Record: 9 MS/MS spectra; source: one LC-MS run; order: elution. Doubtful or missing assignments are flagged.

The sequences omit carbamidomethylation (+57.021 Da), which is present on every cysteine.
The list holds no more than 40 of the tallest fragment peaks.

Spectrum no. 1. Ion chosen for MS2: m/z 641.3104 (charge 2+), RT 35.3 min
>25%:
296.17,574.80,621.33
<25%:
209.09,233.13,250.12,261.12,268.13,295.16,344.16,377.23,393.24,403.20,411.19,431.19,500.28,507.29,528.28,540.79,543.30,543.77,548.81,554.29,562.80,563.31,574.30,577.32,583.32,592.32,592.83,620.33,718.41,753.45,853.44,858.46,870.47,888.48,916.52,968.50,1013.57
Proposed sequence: ST[Phospho]PYK[Label:2H(4)]PIDDR[Label:13C(6)]
Conf.: 85%
Other candidates: S[Phospho]TPYK[Label:2H(4)]PIDDR[Label:13C(6)] (10%)
Too few site-determining ions to place the modification firmly.
Assignments for the first candidate: [(296.17, "y_2"), (411.19, "y_3"), (621.33, "y_5"), (753.45, "y_6"), (377.23, "y_6++"), (916.52, "y_7"), (1013.57, "y_8"), (507.29, "y_8++"), (548.81, "y_9-H3PO4++"), (268.13, "b_3-H3PO4"), (431.19, "b_4-H3PO4"), (563.31, "b_5-H3PO4"), (888.48, "b_8-H3PO4"), (592.32, "parent-H3PO4++"), (233.13, "int PY-CO"), (261.12, "int PY"), (393.24, "int PYK[Label:2H(4)]"), (718.41, "int PYK[Label:2H(4)]PID")]

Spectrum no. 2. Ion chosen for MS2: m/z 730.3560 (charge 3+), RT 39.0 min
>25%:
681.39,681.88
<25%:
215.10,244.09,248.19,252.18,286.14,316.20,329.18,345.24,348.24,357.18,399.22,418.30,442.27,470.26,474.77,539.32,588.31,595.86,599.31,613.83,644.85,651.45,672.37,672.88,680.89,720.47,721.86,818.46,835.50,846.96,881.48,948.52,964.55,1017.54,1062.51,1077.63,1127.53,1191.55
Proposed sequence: VDLGQNGEEK[Label:2H(4)]S[Phospho]PPNASHPPK[Label:2H(4)]
Conf.: 90%
Assignments: [(248.19, "y_2"), (345.24, "y_3"), (948.52, "y_9"), (474.77, "y_9++"), (215.10, "b_2"), (1017.54, "y_10-H3PO4")]

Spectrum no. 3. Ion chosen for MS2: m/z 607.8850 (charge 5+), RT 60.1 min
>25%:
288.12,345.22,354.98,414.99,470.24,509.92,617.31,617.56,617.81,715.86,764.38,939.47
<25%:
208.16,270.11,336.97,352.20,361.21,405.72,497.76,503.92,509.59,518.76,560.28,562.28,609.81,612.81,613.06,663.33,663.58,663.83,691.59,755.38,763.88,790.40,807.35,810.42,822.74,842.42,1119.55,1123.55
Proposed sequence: TGEPSPPHDILHEPPDVVS[Phospho]DDEK[Label:2H(4)]DHGK[Label:2H(4)]
Conf.: 90%
Assignments: [(208.16, "y_2"), (345.22, "y_3"), (361.21, "y_6++"), (288.12, "b_3"), (352.20, "y_6-H2O++"), (1119.55, "y_10-H3PO4"), (560.28, "y_10-H3PO4++"), (609.81, "y_11-H3PO4++"), (715.86, "y_13-H3PO4++"), (764.38, "y_14-H3PO4++"), (270.11, "b_3-H2O")]

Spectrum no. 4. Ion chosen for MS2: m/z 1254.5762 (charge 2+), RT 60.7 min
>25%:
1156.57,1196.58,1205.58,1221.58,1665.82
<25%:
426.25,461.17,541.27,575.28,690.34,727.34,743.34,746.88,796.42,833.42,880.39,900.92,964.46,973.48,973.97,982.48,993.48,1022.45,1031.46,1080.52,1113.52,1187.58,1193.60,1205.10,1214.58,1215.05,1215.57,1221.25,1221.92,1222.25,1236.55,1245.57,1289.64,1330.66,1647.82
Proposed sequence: AIFDGAST[Phospho]PTHHLSLHSDDSSTK[Label:2H(4)]
Conf.: 85%
Other candidates: AIFDGAS[Phospho]TPTHHLSLHSDDSSTK[Label:2H(4)] (10%)
Too few site-determining ions to place the modification firmly.
Assignments for the first candidate: [(426.25, "y_4"), (541.27, "y_5"), (743.34, "y_7"), (880.39, "y_8"), (993.48, "y_9"), (1080.52, "y_10"), (1193.60, "y_11"), (1330.66, "y_12"), (1665.82, "y_15"), (833.42, "y_15++"), (1031.46, "y_19++"), (575.28, "b_6"), (1647.82, "y_15-H2O"), (982.48, "y_19-H3PO4++"), (1022.45, "y_19-H2O++"), (1113.52, "y_21-H3PO4++"), (1205.58, "parent-H3PO4++"), (1245.57, "parent-H2O++")]

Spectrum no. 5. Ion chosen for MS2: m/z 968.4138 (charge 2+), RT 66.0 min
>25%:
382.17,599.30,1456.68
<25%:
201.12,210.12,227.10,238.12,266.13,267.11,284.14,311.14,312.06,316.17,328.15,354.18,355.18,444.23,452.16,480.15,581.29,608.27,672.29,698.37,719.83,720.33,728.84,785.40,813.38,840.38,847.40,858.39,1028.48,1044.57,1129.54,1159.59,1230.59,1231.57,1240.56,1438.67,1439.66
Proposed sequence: SGS[Phospho]PAPETTNESVPFAQH
Conf.: 98%
Assignments: [(284.14, "y_2"), (355.18, "y_3"), (599.30, "y_5"), (698.37, "y_6"), (785.40, "y_7"), (1028.48, "y_9"), (1129.54, "y_10"), (1230.59, "y_11"), (1456.68, "y_13"), (728.84, "y_13++"), (312.06, "b_3"), (480.15, "b_5"), (266.13, "y_2-H2O"), (267.11, "y_2-NH3"), (1438.67, "y_13-H2O"), (1439.66, "y_13-NH3"), (719.83, "y_13-H2O++"), (720.33, "y_13-NH3++"), (847.40, "y_16-H3PO4++"), (311.14, "b_4-H3PO4"), (382.17, "b_5-H3PO4"), (608.27, "b_7-H3PO4"), (452.16, "a_5"), (227.10, "int PE"), (316.17, "int PFA"), (328.15, "int PET"), (444.23, "int PFAQ"), (672.29, "int PETTNE")]

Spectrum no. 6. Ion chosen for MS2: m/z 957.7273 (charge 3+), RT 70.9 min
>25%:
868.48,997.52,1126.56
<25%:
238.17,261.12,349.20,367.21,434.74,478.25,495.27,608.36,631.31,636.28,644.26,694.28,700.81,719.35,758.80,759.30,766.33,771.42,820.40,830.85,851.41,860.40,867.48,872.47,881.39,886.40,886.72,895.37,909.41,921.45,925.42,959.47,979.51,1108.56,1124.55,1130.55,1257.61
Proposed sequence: LPQQDHTTTT[Phospho]DS[Phospho]EMEEPYLQESK[Label:2H(4)]
Conf.: 30%
Other candidates: LPQQDHTTT[Phospho]T[Phospho]DSEMEEPYLQESK[Label:2H(4)] (30%); LPQQDHTTT[Phospho]TDS[Phospho]EMEEPYLQESK[Label:2H(4)] (25%)
Too few site-determining ions to place the modification firmly.
Assignments for the first candidate: [(238.17, "y_2"), (367.21, "y_3"), (495.27, "y_4"), (608.36, "y_5"), (771.42, "y_6"), (868.48, "y_7"), (434.74, "y_7++"), (997.52, "y_8"), (1126.56, "y_9"), (1257.61, "y_10"), (719.35, "b_6"), (820.40, "b_7"), (921.45, "b_8"), (349.20, "y_3-H2O"), (478.25, "y_4-NH3"), (979.51, "y_8-H2O"), (1108.56, "y_9-H2O"), (694.28, "b_12-H3PO4++"), (758.80, "b_13-H3PO4++"), (261.12, "int PY"), (631.31, "int PYLQE"), (759.30, "b_13-H3PO4++ isotope")]

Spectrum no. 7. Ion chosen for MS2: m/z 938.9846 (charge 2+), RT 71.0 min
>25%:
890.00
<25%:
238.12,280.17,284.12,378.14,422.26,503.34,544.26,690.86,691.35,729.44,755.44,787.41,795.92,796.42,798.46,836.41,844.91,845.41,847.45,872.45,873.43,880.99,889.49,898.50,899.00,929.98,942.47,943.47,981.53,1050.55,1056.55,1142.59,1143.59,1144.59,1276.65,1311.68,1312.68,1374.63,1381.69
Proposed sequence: LGGLR[Label:13C(6)]PES[Phospho]PESLTSVSR[Label:13C(6)]
Conf.: 85%
Assignments: [(755.44, "y_7"), (981.53, "y_9"), (1374.63, "y_12"), (503.34, "b_5"), (729.44, "b_7"), (1050.55, "y_10-H3PO4"), (1276.65, "y_12-H3PO4"), (845.41, "y_15-NH3++"), (873.43, "y_16-H2O++"), (798.46, "b_8-H3PO4"), (890.00, "parent-H3PO4++"), (929.98, "parent-H2O++")]

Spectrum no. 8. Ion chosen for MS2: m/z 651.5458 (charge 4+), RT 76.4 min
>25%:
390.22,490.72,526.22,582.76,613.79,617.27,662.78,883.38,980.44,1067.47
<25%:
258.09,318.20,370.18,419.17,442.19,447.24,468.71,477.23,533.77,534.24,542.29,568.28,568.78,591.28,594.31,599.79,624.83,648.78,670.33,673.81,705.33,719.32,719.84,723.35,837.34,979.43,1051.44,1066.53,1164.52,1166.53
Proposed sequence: R[Label:13C(6)]SAS[Phospho]PHDVDLCLVSPCEFEHR[Label:13C(6)]
Conf.: 80%
Other candidates: R[Label:13C(6)]S[Phospho]ASPHDVDLCLVSPCEFEHR[Label:13C(6)] (15%)
Too few site-determining ions to place the modification firmly.
Assignments for the first candidate: [(318.20, "y_2"), (447.24, "y_3"), (594.31, "y_4"), (723.35, "y_5"), (883.38, "y_6"), (442.19, "y_6++"), (980.44, "y_7"), (490.72, "y_7++"), (1067.47, "y_8"), (534.24, "y_8++"), (1166.53, "y_9"), (837.34, "b_7"), (419.17, "b_7++"), (468.71, "b_8++"), (1051.44, "b_9"), (526.22, "b_9++"), (1164.52, "b_10"), (582.76, "b_10++"), (662.78, "b_11++"), (719.32, "b_12++"), (390.22, "b_4-H3PO4"), (370.18, "b_7-H3PO4++"), (477.23, "b_9-H3PO4++"), (533.77, "b_10-H3PO4++"), (613.79, "b_11-H3PO4++"), (670.33, "b_12-H3PO4++"), (258.09, "int PC")]

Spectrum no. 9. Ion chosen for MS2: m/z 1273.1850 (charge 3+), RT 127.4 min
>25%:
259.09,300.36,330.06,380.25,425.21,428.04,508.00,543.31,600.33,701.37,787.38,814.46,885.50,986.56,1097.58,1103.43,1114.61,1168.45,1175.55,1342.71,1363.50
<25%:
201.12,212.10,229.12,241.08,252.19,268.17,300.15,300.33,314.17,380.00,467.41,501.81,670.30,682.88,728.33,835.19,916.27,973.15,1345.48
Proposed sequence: GELMENDQDAMEYS[Phospho]S[Phospho]EEEEVDLQTALTGYQTK[Label:2H(4)]
Conf.: 65%
Other candidates: GELMENDQDAMEY[Phospho]SS[Phospho]EEEEVDLQTALTGYQTK[Label:2H(4)] (10%); GELMENDQDAMEY[Phospho]S[Phospho]SEEEEVDLQTALTGYQTK[Label:2H(4)] (10%)
Too few site-determining ions to place the modification firmly.
Assignments for the first candidate: [(252.19, "y_2"), (380.25, "y_3"), (543.31, "y_4"), (600.33, "y_5"), (701.37, "y_6"), (814.46, "y_7"), (885.50, "y_8"), (986.56, "y_9"), (1114.61, "y_10"), (1342.71, "y_12"), (300.15, "b_3"), (1103.43, "b_10"), (1363.50, "b_12"), (1097.58, "y_10-NH3"), (201.12, "int EV-CO"), (229.12, "int EV"), (241.08, "int EE-H2O"), (259.09, "int EE")]

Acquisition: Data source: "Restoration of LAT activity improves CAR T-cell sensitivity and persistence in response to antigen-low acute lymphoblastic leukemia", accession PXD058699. Biological source: Homo sapiens. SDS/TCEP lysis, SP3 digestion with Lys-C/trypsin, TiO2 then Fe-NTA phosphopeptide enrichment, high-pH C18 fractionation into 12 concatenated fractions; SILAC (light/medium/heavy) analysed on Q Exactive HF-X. Conditions of this sample: strain: Jurkat (CD22BBz CAR clone) co-incubated with NALM6; material: cells; time: 15 min co-incubation; extract: phosphopeptides (TiO2 and Fe-NTA enrichment); fraction: high pH fraction 11. For digestion, trypsin was used. Spectra were acquired by HCD fragmentation; the instrument was Q Exactive HF-X.